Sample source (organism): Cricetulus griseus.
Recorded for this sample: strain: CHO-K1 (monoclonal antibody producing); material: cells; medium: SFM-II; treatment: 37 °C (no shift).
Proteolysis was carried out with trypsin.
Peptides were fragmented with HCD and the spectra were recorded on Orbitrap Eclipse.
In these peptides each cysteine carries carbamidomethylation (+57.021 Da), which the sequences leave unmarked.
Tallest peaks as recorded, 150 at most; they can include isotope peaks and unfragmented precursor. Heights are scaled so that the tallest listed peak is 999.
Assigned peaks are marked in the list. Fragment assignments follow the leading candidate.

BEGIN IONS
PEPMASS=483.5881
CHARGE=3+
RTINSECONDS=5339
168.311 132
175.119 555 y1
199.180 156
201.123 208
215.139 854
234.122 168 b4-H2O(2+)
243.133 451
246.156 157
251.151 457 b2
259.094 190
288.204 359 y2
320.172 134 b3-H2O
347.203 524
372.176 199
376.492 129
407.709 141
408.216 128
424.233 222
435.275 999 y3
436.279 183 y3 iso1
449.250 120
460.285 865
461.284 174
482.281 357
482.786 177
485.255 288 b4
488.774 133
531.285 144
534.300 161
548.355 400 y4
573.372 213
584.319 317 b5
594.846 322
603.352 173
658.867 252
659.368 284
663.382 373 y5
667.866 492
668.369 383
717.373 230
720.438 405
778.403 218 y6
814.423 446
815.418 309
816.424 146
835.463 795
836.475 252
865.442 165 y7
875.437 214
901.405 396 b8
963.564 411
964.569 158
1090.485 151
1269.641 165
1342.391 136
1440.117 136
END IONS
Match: LHSFVSDDLFLR
Confidence: secure
Chemical formula: C67H101N17O19
Calculated monoisotopic mass: 1447.7460 Da
Precursor error: -2.4 ppm
Explained intensity: 30%
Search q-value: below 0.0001
Residues the ladder does not order: L1-H2, S3-F4
Another precursor seems to contribute: IEEIKDFLLTAR, charge 3, m/z 483.28; its peaks: b2 (243.133); y2 (246.156); y3 (347.203); b3 (372.176); y4 (460.285); y5 (573.372); y6 (720.438); y7 (835.463); y8 (963.564)